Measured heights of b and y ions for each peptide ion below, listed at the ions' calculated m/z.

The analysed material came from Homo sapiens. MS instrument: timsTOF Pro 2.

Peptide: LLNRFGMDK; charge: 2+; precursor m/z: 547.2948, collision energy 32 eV
<peaks>
450.202	22 <y4>
497.319	54 <b4>
597.270	26 <y5>
701.409	33 <b6>
832.450	24 <b7>
867.414	100 <y7>
947.477	83 <b8>
980.498	93 <y8>
</peaks>

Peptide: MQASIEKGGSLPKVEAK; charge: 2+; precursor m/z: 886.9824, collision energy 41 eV
<peaks>
260.106	23 <b2>
331.143	100 <b3>
347.193	34 <y3>
418.175	25 <b4>
446.261	63 <y4>
531.260	40 <b5>
660.302	17 <b6>
671.409	26 <y6>
788.397	13 <b7>
871.525	57 <y8>
928.546	28 <y9>
985.568	94 <y10>
1102.556	41 <b11>
1113.663	11 <y11>
1242.705	11 <y12>
1327.704	47 <b13>
1355.789	11 <y13>
1426.772	61 <b14>
1442.821	11 <y14>
</peaks>

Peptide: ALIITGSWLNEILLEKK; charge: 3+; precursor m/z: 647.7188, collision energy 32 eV
<peaks>
275.208	54 <y2>
298.213	79 <b3>
404.250	100 <y3>
411.297	43 <b4>
512.344	56 <b5>
517.334	52 <y4>
550.340	91 <y9++>
630.419	19 <y5>
643.379	30 <y10++>
686.895	46 <y11++>
715.406	59 <y12++>
743.503	14 <y6>
765.930	74 <y13++>
822.472	49 <y14++>
872.545	42 <y7>
879.014	37 <y15++>
986.588	28 <y8>
1099.672	16 <y9>
1285.751	54 <y10>
1372.783	12 <y11>
1429.805	28 <y12>
1530.853	53 <y13>
</peaks>

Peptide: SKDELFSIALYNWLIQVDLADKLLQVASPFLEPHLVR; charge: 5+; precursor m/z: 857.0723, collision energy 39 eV
<peaks>
274.187	30 <y2>
387.271	12 <y3>
460.204	45 <b4>
460.740	85 <b8++>
496.258	100 <b9++>
554.319	43 <y9++>
597.835	40 <y10++>
621.383	64 <y5>
633.354	52 <y11++>
720.356	15 <b6>
750.426	52 <y6>
920.472	80 <b8>
991.509	12 <b9>
1104.594	11 <b10>
1107.631	11 <y9>
1131.136	30 <y20++>
1194.663	18 <y10>
1338.718	11 <b23++>
</peaks>

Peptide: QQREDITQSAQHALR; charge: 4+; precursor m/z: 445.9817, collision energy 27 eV
<peaks>
175.119	15 <y1>
248.653	100 <y4++>
288.203	44 <y2>
359.240	82 <y3>
455.746	44 <y8++>
496.299	80 <y4>
506.270	41 <y9++>
624.358	65 <y5>
657.295	94 <b5>
695.395	42 <y6>
782.427	76 <y7>
</peaks>

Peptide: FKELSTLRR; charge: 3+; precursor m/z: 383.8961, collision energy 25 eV
<peaks>
331.220	39 <y2>
373.238	46 <y6++>
405.213	21 <b3>
437.759	51 <y7++>
501.806	100 <y8++>
545.352	48 <y4>
632.384	10 <y5>
745.468	36 <y6>
</peaks>

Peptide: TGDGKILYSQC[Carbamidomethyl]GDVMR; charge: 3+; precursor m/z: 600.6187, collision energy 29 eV
<peaks>
274.103	16 <b3>
306.159	3 <y2>
331.125	15 <b4>
343.198	3 <b7++>
369.157	42 <y6++>
405.228	62 <y3>
424.729	4 <b8++>
433.186	17 <y7++>
459.220	28 <b5>
468.245	7 <b9++>
476.702	25 <y8++>
520.255	26 <y4>
532.275	7 <b10++>
558.234	3 <y9++>
572.304	32 <b6>
577.276	100 <y5>
685.388	20 <b7>
735.366	9 <y12++>
737.307	90 <y6>
763.876	8 <y13++>
813.369	16 <b15++>
848.451	39 <b8>
849.901	10 <y15++>
865.365	15 <y7>
935.483	7 <b9>
952.398	41 <y8>
1063.542	12 <b10>
1115.461	15 <y9>
1228.545	13 <y10>
1280.594	3 <b12>
1341.629	14 <y11>
</peaks>

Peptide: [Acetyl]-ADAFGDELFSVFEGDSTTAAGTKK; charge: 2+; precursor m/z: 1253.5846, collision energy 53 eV
<peaks>
433.277	72 <y4>
447.187	28 <b4>
504.209	67 <b5>
504.314	72 <y5>
619.236	90 <b6>
748.278	26 <b7>
861.362	28 <b8>
864.479	100 <y9>
1008.431	31 <b9>
1036.527	82 <y11>
1165.570	54 <y12>
1312.638	67 <y13>
1411.706	26 <y14>
1498.738	51 <y15>
</peaks>

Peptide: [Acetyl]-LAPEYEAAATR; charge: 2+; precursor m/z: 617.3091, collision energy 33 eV
<peaks>
276.167	64 <y2>
418.241	80 <y4>
489.278	100 <y5>
618.321	80 <y6>
781.384	60 <y7>
910.427	49 <y8>
1007.479	13 <y9>
1059.499	20 <b10>
1078.516	36 <y10>
</peaks>